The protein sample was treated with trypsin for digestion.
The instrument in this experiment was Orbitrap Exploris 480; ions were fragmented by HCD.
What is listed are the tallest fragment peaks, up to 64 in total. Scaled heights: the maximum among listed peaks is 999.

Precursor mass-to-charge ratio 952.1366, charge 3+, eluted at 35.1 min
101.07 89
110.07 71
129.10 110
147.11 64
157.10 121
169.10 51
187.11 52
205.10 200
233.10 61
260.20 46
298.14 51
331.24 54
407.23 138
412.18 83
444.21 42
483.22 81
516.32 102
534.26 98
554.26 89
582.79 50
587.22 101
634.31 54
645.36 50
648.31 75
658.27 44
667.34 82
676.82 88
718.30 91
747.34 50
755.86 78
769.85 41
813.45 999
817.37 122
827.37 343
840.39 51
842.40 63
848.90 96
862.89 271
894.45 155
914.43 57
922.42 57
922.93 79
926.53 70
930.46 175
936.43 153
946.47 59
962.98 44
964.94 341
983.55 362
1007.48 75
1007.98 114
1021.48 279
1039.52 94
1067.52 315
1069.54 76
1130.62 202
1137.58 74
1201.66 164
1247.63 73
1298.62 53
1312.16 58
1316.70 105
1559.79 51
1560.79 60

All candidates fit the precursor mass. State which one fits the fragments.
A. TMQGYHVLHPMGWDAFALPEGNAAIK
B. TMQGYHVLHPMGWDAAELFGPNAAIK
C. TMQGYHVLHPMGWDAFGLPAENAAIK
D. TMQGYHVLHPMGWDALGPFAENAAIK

C; TMQGYHVLHPMGWDAFGLPAENAAIK.

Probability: 99%
Peak assignments: immonium Q (101.07) | immonium H (110.07) | y1-H2O (129.10) | y1 (147.11) | internal PA (169.10) | a2 (205.10) | b2 (233.10) | y2 (260.20) | internal PAE (298.14) | y3 (331.24) | y8 2+ (407.23) | internal PAEN (412.18) | internal PAENA (483.22) | y5 (516.32) | b9 2+ (534.26) | internal PAENAA (554.26) | b10 2+ (582.79) | y6 (645.36) | b11 2+ (648.31) | internal PMGWDA (658.27) | b12 2+ (676.82) | b6 (718.30) | b13 2+ (769.85) | y8 (813.45) | b7 (817.37) | b14 2+ (827.37) | b15 2+ (862.89) | y17 2+ (894.45) | y9 (926.53) | b8 (930.46) | b16 2+ (936.43) | prec-NH3 3+ (946.47) | y18 2+ (962.98) | b17 2+ (964.94) | y10 (983.55) | b18 2+ (1021.48) | a9 (1039.52) | b9 (1067.52) | y11 (1130.62) | y21 2+ (1137.58) | y12 (1201.66) | y23 2+ (1247.63) | y13 (1316.70) | y15 (1559.79) | y15 isotope (1560.79)